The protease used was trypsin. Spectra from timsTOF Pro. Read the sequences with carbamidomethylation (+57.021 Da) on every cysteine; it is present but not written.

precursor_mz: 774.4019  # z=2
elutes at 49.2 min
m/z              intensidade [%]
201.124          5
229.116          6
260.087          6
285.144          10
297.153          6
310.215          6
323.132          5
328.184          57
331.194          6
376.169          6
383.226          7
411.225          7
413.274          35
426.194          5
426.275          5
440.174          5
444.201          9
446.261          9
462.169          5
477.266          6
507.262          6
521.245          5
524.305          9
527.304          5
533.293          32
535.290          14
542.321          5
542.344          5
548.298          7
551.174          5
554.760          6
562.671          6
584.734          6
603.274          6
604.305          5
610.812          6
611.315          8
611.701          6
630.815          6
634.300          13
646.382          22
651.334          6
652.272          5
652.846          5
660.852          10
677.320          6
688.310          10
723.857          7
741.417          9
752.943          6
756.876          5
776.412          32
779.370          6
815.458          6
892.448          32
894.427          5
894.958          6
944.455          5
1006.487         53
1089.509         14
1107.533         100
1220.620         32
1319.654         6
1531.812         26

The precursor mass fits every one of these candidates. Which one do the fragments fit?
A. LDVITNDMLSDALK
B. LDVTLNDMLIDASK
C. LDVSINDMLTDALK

Chosen: A (LDVITNDMLSDALK).

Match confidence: 0.99
Identified fragments: a2 201.12, b2 229.12, b3 328.18, y4 446.26, b5-H2O 524.31, y5 533.29, b5 542.32, y11++ 610.81, y11++ iso1 611.32, y6 646.38, y12-H2O++ 651.33, y8 892.45, y9 1006.49, y10-H2O 1089.51, y10 1107.53, y11 1220.62